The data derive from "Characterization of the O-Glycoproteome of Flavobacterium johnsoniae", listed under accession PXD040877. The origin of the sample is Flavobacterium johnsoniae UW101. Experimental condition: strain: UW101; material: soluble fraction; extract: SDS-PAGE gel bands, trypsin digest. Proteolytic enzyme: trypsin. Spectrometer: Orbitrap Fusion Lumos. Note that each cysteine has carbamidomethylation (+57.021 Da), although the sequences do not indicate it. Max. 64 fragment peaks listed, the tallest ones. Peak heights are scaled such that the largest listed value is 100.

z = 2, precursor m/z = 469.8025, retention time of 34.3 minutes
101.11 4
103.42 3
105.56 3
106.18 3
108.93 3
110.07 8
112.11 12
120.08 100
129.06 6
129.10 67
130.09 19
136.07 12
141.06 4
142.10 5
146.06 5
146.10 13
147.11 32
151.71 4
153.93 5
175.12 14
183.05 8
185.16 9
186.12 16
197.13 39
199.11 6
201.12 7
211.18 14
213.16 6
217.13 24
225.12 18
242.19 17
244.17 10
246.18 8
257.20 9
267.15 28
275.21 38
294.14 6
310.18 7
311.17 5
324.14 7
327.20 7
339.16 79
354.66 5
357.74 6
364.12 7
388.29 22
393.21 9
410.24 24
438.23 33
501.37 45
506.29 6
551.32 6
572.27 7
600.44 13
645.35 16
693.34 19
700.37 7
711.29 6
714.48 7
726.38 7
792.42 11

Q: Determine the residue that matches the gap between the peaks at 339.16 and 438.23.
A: Subtraction gives 99.07, which matches the residue mass of valine (V) (99.07).

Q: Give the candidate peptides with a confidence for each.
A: [Gln->pyro-Glu]-QLNVLLKK
Conf.: 99%

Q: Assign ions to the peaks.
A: 147.11: y1; 275.21: y2; 388.29: y3; 501.37: y4; 600.44: y5; 714.48: y6; 357.74: y6 2+; 225.12: b2; 339.16: b3; 438.23: b4; 551.32: b5; 129.10: y1-H2O; 130.09: y1-NH3; 257.20: y2-H2O; 197.13: a2; 311.17: a3; 410.24: a4; 327.20: int(LNV); 101.11: imm K